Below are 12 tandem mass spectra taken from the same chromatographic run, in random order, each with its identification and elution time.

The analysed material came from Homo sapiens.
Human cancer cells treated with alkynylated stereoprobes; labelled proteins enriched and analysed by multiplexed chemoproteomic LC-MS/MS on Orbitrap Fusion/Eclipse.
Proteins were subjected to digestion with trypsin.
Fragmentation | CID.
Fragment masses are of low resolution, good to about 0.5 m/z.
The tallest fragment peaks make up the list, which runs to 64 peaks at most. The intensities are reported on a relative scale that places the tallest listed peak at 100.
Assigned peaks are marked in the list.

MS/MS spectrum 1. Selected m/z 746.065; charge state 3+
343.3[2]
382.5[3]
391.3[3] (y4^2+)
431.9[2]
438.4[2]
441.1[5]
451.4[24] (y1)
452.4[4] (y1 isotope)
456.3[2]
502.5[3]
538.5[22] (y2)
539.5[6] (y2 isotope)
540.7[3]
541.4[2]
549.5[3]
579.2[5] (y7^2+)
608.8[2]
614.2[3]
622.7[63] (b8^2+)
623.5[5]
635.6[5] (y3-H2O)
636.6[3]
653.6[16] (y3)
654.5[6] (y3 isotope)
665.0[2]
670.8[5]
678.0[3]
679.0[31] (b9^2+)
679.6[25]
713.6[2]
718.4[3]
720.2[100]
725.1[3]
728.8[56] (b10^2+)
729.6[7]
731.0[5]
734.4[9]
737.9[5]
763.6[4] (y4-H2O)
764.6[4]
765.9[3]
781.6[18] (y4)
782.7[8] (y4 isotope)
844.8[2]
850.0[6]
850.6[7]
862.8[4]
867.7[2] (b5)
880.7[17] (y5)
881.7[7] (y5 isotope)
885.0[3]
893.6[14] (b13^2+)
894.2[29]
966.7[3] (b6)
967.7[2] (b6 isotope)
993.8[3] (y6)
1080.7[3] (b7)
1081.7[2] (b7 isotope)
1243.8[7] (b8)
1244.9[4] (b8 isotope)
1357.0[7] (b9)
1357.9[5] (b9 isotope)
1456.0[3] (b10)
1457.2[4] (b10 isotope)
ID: (+304.21)-SLSDC(+57.02)VNYIVQDSK(+304.21)
Probability correct: 0.99
RT: 84.7 min

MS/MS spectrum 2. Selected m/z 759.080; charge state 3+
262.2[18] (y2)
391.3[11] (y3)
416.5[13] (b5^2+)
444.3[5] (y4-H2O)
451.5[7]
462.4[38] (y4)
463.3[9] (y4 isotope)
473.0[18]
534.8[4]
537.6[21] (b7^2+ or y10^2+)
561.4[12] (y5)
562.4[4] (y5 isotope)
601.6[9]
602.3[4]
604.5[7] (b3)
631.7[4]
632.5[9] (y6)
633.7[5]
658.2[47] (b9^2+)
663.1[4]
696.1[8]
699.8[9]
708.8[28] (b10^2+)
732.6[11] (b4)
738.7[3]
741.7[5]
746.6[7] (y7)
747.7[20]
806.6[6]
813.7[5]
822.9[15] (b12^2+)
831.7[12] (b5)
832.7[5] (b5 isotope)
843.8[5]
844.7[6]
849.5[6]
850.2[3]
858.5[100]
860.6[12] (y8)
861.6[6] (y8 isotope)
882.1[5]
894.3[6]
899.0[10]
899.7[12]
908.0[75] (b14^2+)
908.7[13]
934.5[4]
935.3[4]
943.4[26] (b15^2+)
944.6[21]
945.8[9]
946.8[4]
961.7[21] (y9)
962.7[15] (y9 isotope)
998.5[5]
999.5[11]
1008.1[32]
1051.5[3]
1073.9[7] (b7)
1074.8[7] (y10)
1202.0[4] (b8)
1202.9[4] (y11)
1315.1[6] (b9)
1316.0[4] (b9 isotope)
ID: (+304.21)-EAVQVLEQLTNNAVAESR
Probability correct: 0.99
RT: 131.1 min

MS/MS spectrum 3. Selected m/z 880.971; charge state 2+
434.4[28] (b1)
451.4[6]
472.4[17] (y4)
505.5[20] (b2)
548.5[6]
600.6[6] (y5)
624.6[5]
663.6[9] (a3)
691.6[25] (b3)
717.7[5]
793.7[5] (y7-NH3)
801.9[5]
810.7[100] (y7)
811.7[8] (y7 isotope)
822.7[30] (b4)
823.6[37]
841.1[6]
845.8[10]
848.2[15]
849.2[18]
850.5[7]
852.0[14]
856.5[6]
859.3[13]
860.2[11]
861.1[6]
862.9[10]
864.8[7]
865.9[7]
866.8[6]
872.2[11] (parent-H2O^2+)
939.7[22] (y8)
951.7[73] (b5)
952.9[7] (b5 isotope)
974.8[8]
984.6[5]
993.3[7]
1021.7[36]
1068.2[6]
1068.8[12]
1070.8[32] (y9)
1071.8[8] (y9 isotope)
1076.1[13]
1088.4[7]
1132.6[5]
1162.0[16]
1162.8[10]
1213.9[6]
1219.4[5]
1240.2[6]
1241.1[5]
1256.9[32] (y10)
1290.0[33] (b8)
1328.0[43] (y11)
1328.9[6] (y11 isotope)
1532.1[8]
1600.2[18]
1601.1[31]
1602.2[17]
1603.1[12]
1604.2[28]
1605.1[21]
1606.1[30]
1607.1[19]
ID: (+304.21)-EAWMEPLQPTVR
Probability correct: 0.99
RT: 79.9 min

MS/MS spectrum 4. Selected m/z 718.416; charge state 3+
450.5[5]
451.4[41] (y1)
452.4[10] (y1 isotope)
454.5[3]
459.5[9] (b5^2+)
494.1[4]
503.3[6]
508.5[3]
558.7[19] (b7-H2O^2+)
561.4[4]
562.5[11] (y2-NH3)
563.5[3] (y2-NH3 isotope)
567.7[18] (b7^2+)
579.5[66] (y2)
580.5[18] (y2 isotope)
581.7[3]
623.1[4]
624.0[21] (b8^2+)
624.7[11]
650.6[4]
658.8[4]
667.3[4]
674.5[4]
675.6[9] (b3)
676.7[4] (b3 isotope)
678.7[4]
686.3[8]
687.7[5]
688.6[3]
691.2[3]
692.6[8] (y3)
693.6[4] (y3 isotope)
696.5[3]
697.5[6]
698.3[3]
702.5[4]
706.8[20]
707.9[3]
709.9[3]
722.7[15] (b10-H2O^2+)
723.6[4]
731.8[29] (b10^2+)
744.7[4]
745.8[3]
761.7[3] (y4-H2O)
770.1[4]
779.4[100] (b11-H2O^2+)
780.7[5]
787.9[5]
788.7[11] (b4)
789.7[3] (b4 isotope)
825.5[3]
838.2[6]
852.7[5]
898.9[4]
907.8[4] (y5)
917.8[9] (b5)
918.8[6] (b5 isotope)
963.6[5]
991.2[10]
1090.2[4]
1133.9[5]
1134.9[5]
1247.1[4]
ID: (+304.21)-QLELESELQSLQK(+304.21)
Probability correct: 0.99
RT: 101.4 min

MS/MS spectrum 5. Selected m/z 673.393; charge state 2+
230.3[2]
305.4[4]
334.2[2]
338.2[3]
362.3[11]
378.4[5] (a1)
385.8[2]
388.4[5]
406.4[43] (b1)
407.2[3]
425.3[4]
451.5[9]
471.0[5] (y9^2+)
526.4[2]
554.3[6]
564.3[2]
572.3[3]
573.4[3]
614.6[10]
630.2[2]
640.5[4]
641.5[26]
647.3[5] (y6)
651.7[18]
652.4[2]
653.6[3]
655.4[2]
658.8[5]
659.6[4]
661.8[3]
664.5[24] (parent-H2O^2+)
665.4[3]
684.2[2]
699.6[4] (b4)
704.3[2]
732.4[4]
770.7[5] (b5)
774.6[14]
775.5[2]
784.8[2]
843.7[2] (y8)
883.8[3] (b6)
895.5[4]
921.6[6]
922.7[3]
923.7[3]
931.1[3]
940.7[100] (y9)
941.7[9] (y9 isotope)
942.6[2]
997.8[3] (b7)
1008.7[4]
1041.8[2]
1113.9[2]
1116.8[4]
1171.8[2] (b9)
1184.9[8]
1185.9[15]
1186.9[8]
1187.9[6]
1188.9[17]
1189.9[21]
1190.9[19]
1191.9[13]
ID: (+304.21)-TPPVALNSSR
Probability correct: 0.99
RT: 25.2 min

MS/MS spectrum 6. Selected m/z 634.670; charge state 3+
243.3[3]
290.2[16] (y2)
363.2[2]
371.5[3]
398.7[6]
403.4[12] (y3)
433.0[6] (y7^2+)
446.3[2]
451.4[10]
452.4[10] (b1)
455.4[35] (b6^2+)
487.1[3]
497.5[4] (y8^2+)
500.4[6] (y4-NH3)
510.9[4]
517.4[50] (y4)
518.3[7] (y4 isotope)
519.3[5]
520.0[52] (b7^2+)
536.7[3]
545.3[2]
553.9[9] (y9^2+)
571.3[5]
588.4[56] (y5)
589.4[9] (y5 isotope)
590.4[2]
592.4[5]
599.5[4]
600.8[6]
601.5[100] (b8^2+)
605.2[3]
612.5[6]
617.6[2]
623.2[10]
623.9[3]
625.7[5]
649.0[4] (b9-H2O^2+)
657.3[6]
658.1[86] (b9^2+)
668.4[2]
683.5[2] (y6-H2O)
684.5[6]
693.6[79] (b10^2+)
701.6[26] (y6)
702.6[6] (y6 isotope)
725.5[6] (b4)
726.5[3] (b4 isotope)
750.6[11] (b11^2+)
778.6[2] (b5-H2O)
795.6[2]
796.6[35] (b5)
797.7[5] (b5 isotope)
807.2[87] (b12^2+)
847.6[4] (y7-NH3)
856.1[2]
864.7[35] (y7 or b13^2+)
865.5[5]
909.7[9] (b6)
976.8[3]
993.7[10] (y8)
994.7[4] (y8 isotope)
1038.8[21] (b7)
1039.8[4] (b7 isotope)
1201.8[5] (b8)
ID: (+304.21)-FSEGALEYLANLDR
Probability correct: 0.99
RT: 131.9 min

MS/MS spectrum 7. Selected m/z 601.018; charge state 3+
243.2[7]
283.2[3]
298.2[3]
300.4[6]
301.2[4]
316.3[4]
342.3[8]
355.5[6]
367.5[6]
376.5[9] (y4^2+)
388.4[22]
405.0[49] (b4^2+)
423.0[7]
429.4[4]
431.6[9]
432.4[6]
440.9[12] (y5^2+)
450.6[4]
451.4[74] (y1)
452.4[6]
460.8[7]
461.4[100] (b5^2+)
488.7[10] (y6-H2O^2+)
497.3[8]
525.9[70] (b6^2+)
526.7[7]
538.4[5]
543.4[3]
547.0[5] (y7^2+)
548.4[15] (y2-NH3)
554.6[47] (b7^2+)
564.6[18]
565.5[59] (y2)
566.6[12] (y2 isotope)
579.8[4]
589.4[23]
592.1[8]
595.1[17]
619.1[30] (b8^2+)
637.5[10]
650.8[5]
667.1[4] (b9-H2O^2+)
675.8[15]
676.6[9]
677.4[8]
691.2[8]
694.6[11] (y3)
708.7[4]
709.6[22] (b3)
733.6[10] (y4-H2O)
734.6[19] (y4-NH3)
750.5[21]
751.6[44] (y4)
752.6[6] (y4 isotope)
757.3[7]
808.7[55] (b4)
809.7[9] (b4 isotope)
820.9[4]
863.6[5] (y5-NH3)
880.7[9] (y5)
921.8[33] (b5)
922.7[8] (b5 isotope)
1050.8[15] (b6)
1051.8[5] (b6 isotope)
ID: (+304.21)-LYQVLEGENK(+304.21)
Probability correct: 0.99
RT: 80.6 min

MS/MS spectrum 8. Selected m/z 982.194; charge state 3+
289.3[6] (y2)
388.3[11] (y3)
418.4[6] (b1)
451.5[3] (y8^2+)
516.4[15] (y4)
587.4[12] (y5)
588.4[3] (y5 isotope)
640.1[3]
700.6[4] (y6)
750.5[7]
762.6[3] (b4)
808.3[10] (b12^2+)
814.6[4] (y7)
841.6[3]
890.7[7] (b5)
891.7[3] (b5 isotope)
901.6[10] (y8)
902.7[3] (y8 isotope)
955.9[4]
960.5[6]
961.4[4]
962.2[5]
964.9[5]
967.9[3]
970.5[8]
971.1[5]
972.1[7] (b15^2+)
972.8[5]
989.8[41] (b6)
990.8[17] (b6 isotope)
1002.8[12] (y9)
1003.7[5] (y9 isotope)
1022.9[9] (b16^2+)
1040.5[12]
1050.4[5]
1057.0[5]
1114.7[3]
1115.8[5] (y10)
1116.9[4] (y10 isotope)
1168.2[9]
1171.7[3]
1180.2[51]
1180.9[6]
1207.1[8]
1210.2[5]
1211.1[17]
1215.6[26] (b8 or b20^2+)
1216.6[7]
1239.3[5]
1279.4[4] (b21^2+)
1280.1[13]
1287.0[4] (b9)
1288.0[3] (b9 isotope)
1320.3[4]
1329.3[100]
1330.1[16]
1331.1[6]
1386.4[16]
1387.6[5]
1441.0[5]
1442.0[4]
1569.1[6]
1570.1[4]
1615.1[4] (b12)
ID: (+304.21)-ISQEQVPEASQLSQLTSNLAQVNR
Probability correct: 0.99
RT: 111.0 min

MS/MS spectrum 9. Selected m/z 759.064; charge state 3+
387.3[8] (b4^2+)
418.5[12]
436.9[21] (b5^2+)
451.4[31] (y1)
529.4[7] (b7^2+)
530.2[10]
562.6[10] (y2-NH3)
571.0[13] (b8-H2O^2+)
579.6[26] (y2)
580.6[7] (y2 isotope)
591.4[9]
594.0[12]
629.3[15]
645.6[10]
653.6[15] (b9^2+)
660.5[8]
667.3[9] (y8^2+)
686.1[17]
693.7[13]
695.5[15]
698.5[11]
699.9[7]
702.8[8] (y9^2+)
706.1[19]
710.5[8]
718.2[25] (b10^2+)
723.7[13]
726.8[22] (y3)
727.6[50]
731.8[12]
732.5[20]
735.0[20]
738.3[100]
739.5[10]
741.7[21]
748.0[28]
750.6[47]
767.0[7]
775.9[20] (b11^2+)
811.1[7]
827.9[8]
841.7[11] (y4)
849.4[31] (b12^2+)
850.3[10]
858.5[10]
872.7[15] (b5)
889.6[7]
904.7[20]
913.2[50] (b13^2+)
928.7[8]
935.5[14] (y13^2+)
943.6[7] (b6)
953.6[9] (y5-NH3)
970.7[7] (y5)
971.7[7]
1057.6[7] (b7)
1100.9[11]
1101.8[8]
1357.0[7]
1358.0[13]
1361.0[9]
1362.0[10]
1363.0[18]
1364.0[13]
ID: (+304.21)-THMVVANTM(+15.99)EDFQK(+304.21)
Probability correct: 0.99
RT: 34.7 min

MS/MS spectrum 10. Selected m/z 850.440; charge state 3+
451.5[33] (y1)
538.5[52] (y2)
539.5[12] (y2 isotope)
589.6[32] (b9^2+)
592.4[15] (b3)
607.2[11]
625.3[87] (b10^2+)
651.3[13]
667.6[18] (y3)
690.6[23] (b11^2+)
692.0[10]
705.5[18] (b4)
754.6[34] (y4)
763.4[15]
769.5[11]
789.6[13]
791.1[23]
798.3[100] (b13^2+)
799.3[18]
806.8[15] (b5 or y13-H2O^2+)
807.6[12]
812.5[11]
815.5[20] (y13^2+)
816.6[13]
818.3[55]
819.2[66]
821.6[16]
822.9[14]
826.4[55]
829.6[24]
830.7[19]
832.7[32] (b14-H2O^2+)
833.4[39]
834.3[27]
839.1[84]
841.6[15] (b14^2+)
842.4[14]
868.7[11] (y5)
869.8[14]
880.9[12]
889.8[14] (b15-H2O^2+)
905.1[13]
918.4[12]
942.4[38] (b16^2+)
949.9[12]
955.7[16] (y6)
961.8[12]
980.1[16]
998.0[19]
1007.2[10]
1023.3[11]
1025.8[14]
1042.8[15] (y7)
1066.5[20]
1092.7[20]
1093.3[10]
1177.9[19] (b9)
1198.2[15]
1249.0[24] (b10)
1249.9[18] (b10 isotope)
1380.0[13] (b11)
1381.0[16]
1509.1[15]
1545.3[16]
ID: (+304.21)-STVLTNGEAAMQSSNSESK(+304.21)
Probability correct: 0.99
RT: 43.3 min

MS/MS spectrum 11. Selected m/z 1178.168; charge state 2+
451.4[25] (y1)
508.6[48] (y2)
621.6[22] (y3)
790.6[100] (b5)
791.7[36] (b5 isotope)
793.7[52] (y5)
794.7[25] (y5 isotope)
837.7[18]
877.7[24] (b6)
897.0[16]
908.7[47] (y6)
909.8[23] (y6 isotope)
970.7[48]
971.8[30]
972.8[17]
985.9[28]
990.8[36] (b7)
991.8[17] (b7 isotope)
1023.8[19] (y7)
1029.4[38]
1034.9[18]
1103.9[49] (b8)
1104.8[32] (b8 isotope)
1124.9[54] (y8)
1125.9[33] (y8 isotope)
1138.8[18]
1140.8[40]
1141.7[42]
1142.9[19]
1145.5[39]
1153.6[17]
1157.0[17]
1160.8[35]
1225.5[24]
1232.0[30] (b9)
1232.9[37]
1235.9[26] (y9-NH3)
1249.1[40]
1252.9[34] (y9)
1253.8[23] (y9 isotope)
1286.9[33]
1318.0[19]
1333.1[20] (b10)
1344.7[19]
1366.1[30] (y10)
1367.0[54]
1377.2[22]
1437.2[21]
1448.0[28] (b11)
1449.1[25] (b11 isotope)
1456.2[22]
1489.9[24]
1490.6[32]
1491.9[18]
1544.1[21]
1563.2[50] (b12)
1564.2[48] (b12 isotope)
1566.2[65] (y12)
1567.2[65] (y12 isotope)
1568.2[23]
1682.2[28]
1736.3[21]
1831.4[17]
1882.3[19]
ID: (+304.21)-GLTVDSILQTDDATLGK(+304.21)
Probability correct: 0.99
RT: 115.6 min

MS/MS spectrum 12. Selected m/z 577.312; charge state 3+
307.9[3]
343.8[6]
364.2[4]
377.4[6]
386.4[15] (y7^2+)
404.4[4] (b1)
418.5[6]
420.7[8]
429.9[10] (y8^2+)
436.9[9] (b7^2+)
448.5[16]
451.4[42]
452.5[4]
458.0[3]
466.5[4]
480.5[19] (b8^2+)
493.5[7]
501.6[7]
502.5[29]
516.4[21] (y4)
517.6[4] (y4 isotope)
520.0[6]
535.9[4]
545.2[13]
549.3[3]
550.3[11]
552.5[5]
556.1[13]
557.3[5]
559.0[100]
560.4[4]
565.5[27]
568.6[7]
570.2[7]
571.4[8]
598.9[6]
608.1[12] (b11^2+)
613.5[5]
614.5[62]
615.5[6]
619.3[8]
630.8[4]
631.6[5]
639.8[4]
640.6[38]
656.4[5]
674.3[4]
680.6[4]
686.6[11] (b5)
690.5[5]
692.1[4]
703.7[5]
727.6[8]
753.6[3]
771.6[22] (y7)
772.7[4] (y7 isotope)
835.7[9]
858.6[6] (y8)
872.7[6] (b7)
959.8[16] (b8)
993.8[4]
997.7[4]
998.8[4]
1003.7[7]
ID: (+304.21)-VGPGAGESPGTPPFR
Probability correct: 0.99
RT: 41.4 min